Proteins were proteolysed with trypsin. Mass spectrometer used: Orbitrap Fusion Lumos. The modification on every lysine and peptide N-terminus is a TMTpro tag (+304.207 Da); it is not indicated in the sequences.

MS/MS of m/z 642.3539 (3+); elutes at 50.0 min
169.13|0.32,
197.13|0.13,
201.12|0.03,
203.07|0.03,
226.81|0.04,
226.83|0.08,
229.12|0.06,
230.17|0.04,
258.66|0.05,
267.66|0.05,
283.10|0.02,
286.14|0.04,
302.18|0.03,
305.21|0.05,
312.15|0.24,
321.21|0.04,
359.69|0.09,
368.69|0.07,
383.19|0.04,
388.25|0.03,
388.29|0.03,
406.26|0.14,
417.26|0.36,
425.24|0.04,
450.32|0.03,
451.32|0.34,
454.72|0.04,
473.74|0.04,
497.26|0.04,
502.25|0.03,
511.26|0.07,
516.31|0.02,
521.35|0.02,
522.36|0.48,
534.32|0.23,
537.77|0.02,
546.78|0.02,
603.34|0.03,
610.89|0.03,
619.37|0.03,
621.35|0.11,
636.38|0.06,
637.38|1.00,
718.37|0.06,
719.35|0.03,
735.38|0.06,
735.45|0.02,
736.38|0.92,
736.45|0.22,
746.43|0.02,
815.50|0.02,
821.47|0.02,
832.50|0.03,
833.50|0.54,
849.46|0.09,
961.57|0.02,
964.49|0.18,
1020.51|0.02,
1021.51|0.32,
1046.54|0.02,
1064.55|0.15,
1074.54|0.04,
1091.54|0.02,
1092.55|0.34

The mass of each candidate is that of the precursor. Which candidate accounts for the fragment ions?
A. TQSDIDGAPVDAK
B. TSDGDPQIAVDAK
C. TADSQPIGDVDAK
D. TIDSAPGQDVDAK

Best fit: A
Matched b and y ions by option: 15 for A, 5 for B, 5 for C and 5 for D.

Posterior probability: 99%
Identified fragments:
169.13	internal-PV-CO
197.13	internal-PV
201.12	internal-DI-CO
203.07	internal-SD
229.12	internal-DI
286.14	internal-IDG
305.21	whole tag
312.15	internal-PVD
383.19	internal-APVD
406.26	b1
417.26	y5(2+)
451.32	y1
516.31	b2-H2O
522.36	y2
534.32	b2
603.34	b3-H2O
619.37	y3-H2O
621.35	b3
637.38	y3
718.37	b4-H2O
719.35	b4-NH3
736.38	b4
736.45	y4
815.50	y5-H2O
821.47	a5
833.50	y5
849.46	b5
961.57	y7
964.49	b6
1021.51	b7
1064.55	a8
1074.54	b8-H2O
1092.55	b8